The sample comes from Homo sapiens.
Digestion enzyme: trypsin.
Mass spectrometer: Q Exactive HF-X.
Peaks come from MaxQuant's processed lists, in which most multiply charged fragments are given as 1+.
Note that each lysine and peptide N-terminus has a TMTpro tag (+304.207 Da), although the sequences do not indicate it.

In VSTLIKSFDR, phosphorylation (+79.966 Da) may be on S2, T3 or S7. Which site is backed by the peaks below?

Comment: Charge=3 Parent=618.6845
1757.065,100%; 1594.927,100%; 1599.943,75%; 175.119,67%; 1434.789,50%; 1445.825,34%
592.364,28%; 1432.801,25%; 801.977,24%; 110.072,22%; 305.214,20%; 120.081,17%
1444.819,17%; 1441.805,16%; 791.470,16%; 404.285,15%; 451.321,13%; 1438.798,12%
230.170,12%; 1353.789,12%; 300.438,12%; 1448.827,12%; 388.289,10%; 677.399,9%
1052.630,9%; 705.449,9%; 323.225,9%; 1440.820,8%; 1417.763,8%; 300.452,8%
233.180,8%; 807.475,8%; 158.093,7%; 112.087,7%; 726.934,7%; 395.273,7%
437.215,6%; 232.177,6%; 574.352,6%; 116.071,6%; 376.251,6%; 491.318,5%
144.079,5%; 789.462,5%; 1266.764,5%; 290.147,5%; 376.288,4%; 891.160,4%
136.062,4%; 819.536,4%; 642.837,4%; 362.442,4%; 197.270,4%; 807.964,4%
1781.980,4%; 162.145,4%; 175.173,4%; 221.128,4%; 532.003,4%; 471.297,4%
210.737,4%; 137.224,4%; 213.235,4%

The modification is assigned to S7: VSTLIKS[Phospho]FDR. A fit to b3 at 592.364 and b4 at 705.449 is obtained with S7 and not with T3. Fits S7, not S2: b2 at 491.318, b3 at 592.364 and b4 at 705.449.

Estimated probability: 99%
Peak assignments: imm(R-NH3) at 112.087, imm(F) at 120.081, y1-NH3 at 158.093, y1 at 175.119, y2 at 290.147, cleaved tag at 305.214, a1 at 376.288, b1 at 404.285, y3 at 437.215, b2 at 491.318, b3-H2O at 574.352, b3 at 592.364, b4 at 705.449